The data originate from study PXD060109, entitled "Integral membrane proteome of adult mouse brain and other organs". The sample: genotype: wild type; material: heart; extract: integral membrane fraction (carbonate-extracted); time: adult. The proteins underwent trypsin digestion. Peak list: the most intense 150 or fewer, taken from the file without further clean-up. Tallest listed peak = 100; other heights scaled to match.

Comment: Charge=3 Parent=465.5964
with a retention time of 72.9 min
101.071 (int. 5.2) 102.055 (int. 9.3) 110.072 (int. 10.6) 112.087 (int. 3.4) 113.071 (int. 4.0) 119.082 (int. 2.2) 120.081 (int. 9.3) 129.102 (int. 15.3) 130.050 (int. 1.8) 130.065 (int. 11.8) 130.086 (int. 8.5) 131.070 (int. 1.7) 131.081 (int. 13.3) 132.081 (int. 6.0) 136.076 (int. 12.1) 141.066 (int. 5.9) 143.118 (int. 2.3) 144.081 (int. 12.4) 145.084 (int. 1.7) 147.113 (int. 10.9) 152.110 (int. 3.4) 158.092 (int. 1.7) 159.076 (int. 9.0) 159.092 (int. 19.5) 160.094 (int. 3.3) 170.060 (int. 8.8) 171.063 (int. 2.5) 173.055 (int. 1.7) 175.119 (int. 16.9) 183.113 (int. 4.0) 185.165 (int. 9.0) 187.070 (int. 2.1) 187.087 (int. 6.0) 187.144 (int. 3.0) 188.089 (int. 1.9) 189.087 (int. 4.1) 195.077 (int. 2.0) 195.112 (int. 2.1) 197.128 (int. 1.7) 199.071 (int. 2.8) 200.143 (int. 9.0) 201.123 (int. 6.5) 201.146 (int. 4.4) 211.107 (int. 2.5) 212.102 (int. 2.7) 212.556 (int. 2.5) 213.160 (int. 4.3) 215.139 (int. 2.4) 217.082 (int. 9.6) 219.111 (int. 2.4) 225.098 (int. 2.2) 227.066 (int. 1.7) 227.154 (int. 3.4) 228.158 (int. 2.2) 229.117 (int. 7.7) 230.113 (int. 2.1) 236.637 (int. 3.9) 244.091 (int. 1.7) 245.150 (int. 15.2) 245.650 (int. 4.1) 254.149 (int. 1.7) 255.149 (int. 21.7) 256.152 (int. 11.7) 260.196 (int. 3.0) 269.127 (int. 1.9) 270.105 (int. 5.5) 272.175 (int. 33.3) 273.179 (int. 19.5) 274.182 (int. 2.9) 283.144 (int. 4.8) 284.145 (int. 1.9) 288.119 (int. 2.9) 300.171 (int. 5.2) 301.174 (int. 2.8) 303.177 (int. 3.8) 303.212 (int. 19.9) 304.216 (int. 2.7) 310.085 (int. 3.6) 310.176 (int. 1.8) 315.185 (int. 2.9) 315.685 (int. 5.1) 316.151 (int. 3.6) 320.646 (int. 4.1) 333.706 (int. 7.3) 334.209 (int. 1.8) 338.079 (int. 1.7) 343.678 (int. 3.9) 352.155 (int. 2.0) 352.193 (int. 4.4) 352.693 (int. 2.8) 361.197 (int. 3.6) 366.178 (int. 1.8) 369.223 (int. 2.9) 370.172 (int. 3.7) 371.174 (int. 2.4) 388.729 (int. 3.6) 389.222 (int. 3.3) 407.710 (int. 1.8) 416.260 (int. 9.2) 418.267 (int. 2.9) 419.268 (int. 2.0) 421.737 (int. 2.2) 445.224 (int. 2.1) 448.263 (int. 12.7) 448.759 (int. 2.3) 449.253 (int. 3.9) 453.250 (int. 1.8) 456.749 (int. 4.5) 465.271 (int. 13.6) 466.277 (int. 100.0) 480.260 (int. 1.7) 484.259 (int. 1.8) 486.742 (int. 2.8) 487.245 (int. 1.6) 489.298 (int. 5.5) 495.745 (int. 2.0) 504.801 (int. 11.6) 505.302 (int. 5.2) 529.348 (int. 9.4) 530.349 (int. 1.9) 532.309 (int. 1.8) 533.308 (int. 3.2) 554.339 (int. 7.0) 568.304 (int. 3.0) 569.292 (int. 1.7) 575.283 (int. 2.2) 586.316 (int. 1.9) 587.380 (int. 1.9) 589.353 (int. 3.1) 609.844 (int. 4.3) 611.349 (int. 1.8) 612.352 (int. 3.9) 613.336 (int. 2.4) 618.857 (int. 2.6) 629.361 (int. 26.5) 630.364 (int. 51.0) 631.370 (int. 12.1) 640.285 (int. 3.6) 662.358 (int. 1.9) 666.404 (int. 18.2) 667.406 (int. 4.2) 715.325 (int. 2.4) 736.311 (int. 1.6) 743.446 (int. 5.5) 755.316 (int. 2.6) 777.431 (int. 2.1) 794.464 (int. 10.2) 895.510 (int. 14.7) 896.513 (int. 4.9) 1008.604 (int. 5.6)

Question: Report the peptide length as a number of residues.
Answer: Length: 12 residues.

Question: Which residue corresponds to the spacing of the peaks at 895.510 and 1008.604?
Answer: They sit 113.094 apart, and that matches leucine or isoleucine (L/I) (residue mass 113.084).

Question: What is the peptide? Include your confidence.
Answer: ASEVLTQHLLQR (99%)

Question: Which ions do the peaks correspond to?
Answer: 101.071 imm(Q), 102.055 imm(E), 110.072 imm(H), 112.087 imm(R-17), 131.081 a2, 141.066 b2-18, 158.092 y1-17, 159.076 b2, 175.119 y1, 270.105 b3-18, 288.119 b3, 303.177 y2, 316.151 int. SEV, 333.706 y5^2, 334.209 y5^2 iso1, 389.222 y6-17^2, 416.260 y3, 448.263 y7^2, 480.260 int. LTQH, 504.801 y8^2, 505.302 y8^2 iso1, 529.348 y4, 530.349 y4 iso1, 554.339 y9^2, 618.857 y10^2, 666.404 y5, 667.406 y5 iso1, 777.431 y6-17, 794.464 y6, 895.510 y7, 896.513 y7 iso1, 1008.604 y8

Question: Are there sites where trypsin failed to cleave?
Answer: None present.

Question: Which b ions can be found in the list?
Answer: b2 and b3.

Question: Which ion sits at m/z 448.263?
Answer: The ion at m/z 448.263 is y7^2, corresponding to the last 7 residues (TQHLLQR), charge 2+.